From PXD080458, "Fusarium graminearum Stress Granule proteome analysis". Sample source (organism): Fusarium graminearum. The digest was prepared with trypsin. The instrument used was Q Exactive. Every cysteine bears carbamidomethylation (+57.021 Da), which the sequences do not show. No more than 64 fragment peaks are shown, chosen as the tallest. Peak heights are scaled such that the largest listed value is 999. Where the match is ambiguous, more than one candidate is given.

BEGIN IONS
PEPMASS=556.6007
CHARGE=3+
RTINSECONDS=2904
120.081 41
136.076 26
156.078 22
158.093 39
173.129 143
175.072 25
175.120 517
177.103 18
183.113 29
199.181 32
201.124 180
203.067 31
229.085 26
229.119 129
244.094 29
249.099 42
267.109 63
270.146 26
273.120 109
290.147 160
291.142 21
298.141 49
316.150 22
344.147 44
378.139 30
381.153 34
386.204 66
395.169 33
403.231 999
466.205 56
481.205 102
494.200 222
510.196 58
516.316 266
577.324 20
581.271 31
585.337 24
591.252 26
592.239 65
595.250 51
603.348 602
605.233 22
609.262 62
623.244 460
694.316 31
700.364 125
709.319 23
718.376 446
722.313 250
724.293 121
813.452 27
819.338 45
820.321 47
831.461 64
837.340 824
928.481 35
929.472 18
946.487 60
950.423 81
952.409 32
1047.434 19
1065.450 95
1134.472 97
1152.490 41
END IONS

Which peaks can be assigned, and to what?
- 175.120: y1+
- 290.147: y2+
- 403.231: y3+
- 516.316: y4+
- 603.348: y5+
- 718.376: y6+
- 831.461: y7+
- 946.487: y8+
- 229.085: b2+
- 494.200: b4+
- 623.244: b5+
- 722.313: b6+
- 837.340: b7+
- 950.423: b8+
- 1065.450: b9+
- 1152.490: b10+
- 158.093: y1-NH3+
- 273.120: y2-NH3+
- 386.204: y3-NH3+
- 585.337: y5-H2O+
- 700.364: y6-H2O+
- 813.452: y7-H2O+
- 928.481: y8-H2O+
- 605.233: b5-H2O+
- 819.338: b7-H2O+
- 820.321: b7-NH3+
- 1047.434: b9-H2O+
- 1134.472: b10-H2O+
- 466.205: a4+
- 595.250: a5+
- 694.316: a6+
- 173.129: int(SI-CO)
- 175.072: int(DS-CO)
- 183.113: int(SI-H2O)
- 201.124: int(SI)
- 203.067: int(DS)
- 229.119: int(EV)
- 244.094: int(DQ)
- 249.099: int(HE-H2O)
- 267.109: int(HE)
- 298.141: int(LDS-H2O)
- 316.150: int(LDS)
- 344.147: int(EVD)
- 381.153: int(DQH)
- 395.169: int(QHE)
- 481.205: int(HEVD)
- 510.196: int(DQHE)

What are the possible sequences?
(+42.01)-ADQHEVDLDSIIDR
How sure: near certain